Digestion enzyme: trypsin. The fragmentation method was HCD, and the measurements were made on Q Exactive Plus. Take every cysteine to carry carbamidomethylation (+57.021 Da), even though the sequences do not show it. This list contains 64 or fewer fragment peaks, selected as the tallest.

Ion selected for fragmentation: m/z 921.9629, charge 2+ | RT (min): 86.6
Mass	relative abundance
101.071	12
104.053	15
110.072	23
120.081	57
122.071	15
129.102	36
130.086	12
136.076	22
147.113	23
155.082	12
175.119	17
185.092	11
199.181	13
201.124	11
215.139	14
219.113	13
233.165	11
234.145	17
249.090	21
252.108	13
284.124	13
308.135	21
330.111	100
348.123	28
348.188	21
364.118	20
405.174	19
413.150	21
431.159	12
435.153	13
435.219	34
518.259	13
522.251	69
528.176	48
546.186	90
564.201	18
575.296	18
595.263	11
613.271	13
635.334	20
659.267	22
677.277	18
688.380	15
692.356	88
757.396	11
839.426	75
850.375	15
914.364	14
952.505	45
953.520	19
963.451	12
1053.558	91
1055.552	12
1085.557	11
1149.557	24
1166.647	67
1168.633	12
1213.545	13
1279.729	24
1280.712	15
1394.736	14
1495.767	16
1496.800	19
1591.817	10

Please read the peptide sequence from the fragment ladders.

Precursor record: m/z 921.9629 | charge 2+ | neutral mass 1841.911 Da.

Start at 19.018 (water plus a proton) and follow the y series from the C-terminus:
y1 147.113: +128.095 = K
y2 234.145: +87.032 = S
y3 348.188: +114.043 = N
y4 435.219: +87.031 = S
y5 522.251: +87.032 = S
y6 635.334: +113.083 = L/I
y7 692.356: +57.022 = G
y8 839.426: +147.070 = F
y9 952.505: +113.079 = L/I
y10 1053.558: +101.053 = T
y11 1166.647: +113.089 = L/I
y12 1279.729: +113.082 = L/I
The gap from the last y ion to the whole peptide (MH+) is 563.19, which corresponds to a stretch of undetermined residues

b ions in order from the N-terminus, measured from a proton (1.007):
b(n) 348.123: +347.116 = a stretch of undetermined residues
b(n) 564.201: +216.078 = a gap, perhaps D + T, or E + S
b(n) 677.277: +113.076 = L/I

The steps fix [gap 347.116][gap 216.078]LLTLFGLSSNSK, where a mass stands for residues that they leave open. Mass does not tell L from I, so L stands for either.

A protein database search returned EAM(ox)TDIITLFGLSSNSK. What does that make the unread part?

EAM(ox) weighs 347.115, for the gap of 347.116.
TD weighs 216.075, for the gap of 216.078.
Peptide mass: 1841.908 Da (calculated).

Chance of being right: 99%
Peak identities: 104.053 = immonium M, 120.081 = immonium F, 129.102 = y1-18, 130.086 = y1-17, 147.113 = y1, 201.124 = int(LS), 215.139 = int(IT), 234.145 = y2, 249.090 = int(M(ox)T), 284.124 = b3-64, 330.111 = b3-18, 348.123 = b3, 348.188 = y3, 364.118 = int(M(ox)TD), 431.159 = b4-18, 435.153 = int(AM(ox)TD), 435.219 = y4, 522.251 = y5, 546.186 = b5-18, 564.201 = b5, 635.334 = y6, 659.267 = b6-18, 677.277 = b6, 692.356 = y7, 839.426 = y8, 952.505 = y9, 1053.558 = y10, 1166.647 = y11, 1279.729 = y12, 1394.736 = y13